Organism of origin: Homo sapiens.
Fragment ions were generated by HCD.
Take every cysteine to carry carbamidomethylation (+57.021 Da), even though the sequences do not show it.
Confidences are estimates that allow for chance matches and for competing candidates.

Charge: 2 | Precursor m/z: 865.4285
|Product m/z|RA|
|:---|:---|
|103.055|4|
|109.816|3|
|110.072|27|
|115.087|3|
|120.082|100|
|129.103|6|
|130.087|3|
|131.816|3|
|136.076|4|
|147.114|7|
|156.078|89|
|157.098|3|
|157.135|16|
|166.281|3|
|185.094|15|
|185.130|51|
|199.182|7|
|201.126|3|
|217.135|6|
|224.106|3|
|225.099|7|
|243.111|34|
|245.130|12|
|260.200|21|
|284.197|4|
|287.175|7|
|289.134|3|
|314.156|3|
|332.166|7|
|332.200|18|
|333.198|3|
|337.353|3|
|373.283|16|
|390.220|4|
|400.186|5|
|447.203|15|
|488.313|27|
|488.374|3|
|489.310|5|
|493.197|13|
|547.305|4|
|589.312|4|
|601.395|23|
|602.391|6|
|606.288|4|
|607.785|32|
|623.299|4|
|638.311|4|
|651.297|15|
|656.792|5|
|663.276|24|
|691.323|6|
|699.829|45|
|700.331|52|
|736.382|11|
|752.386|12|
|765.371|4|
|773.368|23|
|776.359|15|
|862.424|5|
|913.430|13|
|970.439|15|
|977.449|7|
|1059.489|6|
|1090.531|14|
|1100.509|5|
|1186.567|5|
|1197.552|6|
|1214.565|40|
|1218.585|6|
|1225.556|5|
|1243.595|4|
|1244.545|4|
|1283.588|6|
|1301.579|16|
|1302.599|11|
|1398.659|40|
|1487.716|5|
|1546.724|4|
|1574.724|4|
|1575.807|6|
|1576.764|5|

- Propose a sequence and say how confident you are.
  LAFPSPFGHLSEGFSH
Match confidence: very strong, 99%

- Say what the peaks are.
  m/z 110.07: imm H
m/z 120.08: imm F
m/z 156.08: y1
m/z 157.10: internal-PS-CO
m/z 157.14: a2
m/z 185.09: internal-PS
m/z 185.13: b2
m/z 201.13: internal-LS
m/z 217.14: internal-FP-CO
m/z 225.10: y2-H2O
m/z 243.11: y2
m/z 245.13: internal-FP
m/z 332.20: b3
m/z 447.20: y4
m/z 607.79: y11^2+
m/z 623.30: internal-PSPFGH
m/z 651.30: y12^2+
m/z 663.28: y6
m/z 699.83: y13^2+
m/z 700.33: y13^2+ M+1
m/z 773.37: y14^2+
m/z 776.36: y7
m/z 913.43: y8
m/z 970.44: y9
m/z 1214.57: y11
m/z 1283.59: y12-H2O
m/z 1301.58: y12
m/z 1398.66: y13
m/z 1487.72: b14

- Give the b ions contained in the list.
  b2, b3 and b14.

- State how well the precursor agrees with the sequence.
  Theory gives m/z 865.4203; the error is then +9.5 ppm.

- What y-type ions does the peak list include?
  y1, y2, y4, y6, y7, y8, y9, y11, y12, y13 and y14.

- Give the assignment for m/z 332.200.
  The signal at m/z 332.200 corresponds to b3, namely the first 3 residues (LAF), charge 1+.